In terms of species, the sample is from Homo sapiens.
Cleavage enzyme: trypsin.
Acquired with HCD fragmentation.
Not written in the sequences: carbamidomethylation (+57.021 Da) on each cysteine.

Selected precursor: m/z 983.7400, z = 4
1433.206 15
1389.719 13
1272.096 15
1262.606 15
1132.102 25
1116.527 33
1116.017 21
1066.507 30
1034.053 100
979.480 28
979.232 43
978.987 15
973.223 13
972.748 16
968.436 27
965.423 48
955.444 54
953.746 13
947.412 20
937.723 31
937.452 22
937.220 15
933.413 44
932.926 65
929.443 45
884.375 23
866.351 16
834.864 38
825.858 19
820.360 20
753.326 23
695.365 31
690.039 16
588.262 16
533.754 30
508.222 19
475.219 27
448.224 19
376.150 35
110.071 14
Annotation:
  110.07 imm(H)
  533.75 y10++
  588.26 b5
  695.37 y13++
  825.86 b16-H2O++
  834.86 b16++
  929.44 y9
  932.93 b18++
  937.22 y36++++
  978.99 precursor-H2O++++
  979.23 precursor-NH3++++
  979.48 precursor-NH3++++ iso1
  1034.05 y20++
  1066.51 y10
  1116.02 b22++
  1116.53 b22++ iso1
  1132.10 y22++
  1262.61 b25-H2O++
  1389.72 y13
  1433.21 b28++
Top candidate: GQHHQQQQAAGGSESHPVPPTAPLTPLLHGEGASQQPR with an M+1 precursor 0.60